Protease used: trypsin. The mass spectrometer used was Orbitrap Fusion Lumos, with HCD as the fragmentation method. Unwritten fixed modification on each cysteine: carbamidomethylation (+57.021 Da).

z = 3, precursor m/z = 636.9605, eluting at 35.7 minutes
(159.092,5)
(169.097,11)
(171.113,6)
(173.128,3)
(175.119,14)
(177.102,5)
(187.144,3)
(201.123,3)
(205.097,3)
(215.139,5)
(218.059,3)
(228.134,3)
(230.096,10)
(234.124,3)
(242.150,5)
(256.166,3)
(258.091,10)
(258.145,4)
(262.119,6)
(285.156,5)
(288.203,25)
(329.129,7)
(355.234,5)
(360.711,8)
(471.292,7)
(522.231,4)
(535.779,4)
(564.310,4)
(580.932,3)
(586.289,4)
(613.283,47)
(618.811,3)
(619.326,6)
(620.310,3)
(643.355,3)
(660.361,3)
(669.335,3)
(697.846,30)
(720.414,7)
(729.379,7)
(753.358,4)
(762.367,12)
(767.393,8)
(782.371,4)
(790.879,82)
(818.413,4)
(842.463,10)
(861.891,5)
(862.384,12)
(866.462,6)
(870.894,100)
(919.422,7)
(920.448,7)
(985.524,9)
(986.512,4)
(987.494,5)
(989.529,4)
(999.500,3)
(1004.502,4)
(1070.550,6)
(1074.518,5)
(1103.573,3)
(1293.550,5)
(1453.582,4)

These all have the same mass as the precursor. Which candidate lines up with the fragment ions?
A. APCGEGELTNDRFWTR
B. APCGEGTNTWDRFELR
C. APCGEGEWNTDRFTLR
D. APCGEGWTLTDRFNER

Selected: B, APCGEGTNTWDRFELR.

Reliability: high, 99%
Fragment ions: 175.119 -> y1; 288.203 -> y2; 564.310 -> y4; 720.414 -> y5; 360.711 -> y5++; 618.811 -> y9++; 669.335 -> y10++; 697.846 -> y11++; 762.367 -> y12++; 790.879 -> y13++; 870.894 -> y14++; 580.932 -> y14+++; 919.422 -> y15++; 613.283 -> y15+++; 169.097 -> b2; 329.129 -> b3; 818.413 -> y6-NH3; 1004.502 -> y7-NH3; 753.358 -> y12-H2O++; 782.371 -> y13-NH3++; 861.891 -> y14-H2O++; 862.384 -> y14-NH3++; 218.059 -> internal-CG; 230.096 -> internal-PC-CO; 258.091 -> internal-PC; 159.092 -> imm(W)